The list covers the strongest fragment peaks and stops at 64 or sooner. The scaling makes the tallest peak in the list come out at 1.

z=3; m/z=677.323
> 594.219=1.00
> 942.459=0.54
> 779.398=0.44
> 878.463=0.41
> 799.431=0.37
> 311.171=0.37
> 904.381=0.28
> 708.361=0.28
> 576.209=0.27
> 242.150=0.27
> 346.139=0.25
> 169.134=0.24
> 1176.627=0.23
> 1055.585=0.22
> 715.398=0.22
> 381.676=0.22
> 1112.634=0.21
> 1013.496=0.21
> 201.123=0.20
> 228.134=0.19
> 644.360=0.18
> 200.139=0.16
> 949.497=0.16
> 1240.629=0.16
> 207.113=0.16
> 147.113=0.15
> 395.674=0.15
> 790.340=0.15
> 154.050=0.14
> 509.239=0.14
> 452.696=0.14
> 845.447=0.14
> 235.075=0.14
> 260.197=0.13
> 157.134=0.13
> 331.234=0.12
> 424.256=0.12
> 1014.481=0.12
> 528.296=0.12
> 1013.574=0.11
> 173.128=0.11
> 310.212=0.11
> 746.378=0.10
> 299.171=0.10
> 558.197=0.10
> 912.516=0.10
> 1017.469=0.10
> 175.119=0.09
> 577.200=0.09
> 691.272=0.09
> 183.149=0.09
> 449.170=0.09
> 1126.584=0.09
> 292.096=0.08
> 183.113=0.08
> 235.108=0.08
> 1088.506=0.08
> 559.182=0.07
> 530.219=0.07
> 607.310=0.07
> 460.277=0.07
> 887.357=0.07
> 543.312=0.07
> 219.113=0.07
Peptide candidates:
#1 SM(+15.99)GSTNPVNLAYATM(+15.99)EALK (99%)
Theoretical neutral mass: 2028.9496 Da | Bond coverage: 15 of 18 | Protein: Small ribosomal subunit protein uS5 (rpsE, B5Y970) | Taxon: Coprothermobacter proteolyticus
Annotated peaks: 147.113 -> y1 +K | 260.197 -> y2 +L | 331.234 -> y3 +A | 460.277 -> y4 +E | 607.310 -> y5 +M(+15.99) | 708.361 -> y6 +T | 779.398 -> y7 +A | 942.459 -> y8 +Y | 1013.496 -> y9 +A | 1126.584 -> y10 +L | 1240.629 -> y11 +N | 235.075 -> b2 +SM(+15.99) | 292.096 -> b3 +G | 594.219 -> b6 +STN | 691.272 -> b7 +P | 790.340 -> b8 +V | 904.381 -> b9 +N | 1017.469 -> b10 +L | 1088.506 -> b11 +A | 543.312 -> y5-CH4SO | 644.360 -> y6-CH4SO | 715.398 -> y7-CH4SO | 878.463 -> y8-CH4SO | 949.497 -> y9-CH4SO | 1176.627 -> y11-CH4SO | 530.219 -> b6-CH4SO | 576.209 -> b6-H2O | 887.357 -> b9-NH3 | 200.139 -> int. NL-CO | 207.113 -> int. AY-CO | 228.134 -> int. NL | 235.108 -> int. AY | 299.171 -> int. NLA | 311.171 -> int. NPV | 424.256 -> int. PVNL | 449.170 -> int. ATM(+15.99)E

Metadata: The digestion used trypsin. Acquisition details: instrument Q Exactive, fragmentation HCD.